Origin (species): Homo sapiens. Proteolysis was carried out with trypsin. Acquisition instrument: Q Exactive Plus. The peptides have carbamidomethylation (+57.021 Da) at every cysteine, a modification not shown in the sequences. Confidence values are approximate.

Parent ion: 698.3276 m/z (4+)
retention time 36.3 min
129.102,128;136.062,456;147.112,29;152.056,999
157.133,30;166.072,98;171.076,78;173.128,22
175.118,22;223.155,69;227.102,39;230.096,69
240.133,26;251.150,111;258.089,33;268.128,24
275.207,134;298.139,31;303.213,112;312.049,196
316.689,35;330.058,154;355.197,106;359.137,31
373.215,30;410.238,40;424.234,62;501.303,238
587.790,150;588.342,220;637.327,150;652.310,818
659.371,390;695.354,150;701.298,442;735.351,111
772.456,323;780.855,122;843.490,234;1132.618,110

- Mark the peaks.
  - 129.102: y1-H2O
- 147.112: y1
- 223.155: a2
- 227.102: EP internal
- 230.096: PC-CO internal
- 251.150: b2
- 258.089: PC internal
- 275.207: y2
- 355.197: PEK internal
- 359.137: PCT internal
- 424.234: b7++
- 501.303: y4
- 587.790: b10-H3PO4++
- 637.327: b5
- 652.310: b11-H3PO4++
- 659.371: y6
- 695.354: y13++
- 701.298: b11++
- 772.456: y7
- 780.855: b13-H3PO4++
- 843.490: y8
- 1132.618: y11

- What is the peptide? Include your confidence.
  HIKEEPLS(ph)EEEPCTSTAIASPEKK [99%]